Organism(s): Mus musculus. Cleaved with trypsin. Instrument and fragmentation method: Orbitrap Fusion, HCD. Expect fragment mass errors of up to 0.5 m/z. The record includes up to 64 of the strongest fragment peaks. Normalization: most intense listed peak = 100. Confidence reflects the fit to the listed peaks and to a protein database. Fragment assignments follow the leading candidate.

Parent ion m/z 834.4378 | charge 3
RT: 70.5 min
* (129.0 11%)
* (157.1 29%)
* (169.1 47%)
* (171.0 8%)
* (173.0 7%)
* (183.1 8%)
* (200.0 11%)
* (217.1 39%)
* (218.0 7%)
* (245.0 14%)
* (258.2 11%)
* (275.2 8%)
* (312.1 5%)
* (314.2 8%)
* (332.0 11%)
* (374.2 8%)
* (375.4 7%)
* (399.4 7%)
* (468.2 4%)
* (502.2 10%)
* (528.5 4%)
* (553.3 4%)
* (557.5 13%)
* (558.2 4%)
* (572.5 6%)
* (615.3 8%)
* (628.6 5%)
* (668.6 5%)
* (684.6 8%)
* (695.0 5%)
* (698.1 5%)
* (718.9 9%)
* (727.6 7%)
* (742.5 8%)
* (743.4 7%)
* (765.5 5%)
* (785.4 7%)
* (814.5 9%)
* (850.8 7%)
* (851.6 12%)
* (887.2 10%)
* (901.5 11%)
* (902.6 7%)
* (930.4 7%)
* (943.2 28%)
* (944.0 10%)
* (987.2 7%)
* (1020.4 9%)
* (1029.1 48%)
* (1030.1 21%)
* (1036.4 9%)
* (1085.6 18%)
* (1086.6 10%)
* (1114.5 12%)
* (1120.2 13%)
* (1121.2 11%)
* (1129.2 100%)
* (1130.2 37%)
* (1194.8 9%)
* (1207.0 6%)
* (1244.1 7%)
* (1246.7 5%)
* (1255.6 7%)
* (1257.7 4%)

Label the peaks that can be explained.
275.2 [y(2) +QK]; 374.2 [y(3) +V]; 615.3 [y(5) +LQ]; 814.5 [y(7) +AQ]; 901.5 [y(8) +S]; 943.2 [y(16)++]; 1029.1 [y(18)++ +GD]; 1085.6 [y(19)++ +L]; 1129.2 [y(20)++ +S]; 1194.8 [y(21)++ +M]; 245.0 [b(2) +LM]; 332.0 [b(3) +S]; 944.0 [b(17)++]; 1114.5 [b(20)++ +LQV]; 129.0 [y(1)-H2O]; 1120.2 [y(20)-H2O++]; 217.1 [a(2)]; 502.2 [y(4) or b(5)]; 1020.4 [y(18)-NH3++ or y(18)-H2O++]; 902.6 [y(8) iso1]

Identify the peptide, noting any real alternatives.
LMSLGDIRLEQDQTSAQLQVQK (99%)

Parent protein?
Dystonin (Dst, Q91ZU6), residues 5673 to 5694.